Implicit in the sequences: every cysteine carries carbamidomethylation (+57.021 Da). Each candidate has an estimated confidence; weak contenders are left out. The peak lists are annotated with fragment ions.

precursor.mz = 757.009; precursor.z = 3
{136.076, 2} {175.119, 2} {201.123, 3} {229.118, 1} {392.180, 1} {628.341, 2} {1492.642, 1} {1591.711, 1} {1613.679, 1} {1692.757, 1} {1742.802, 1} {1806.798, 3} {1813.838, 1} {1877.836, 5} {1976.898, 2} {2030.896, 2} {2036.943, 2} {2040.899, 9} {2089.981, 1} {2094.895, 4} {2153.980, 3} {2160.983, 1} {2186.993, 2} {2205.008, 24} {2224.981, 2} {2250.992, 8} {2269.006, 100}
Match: none found

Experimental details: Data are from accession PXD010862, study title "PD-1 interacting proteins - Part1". The sample was sourced from Mus musculus. Conditions of this sample: material: CD4+ effector T cells; extract: Strep-Tactin affinity purification of PD-1 complexes. Digestion of the proteins employed trypsin. Instrument | Orbitrap Fusion Lumos. Peaks come from MaxQuant's processed lists, in which most multiply charged fragments are given as 1+.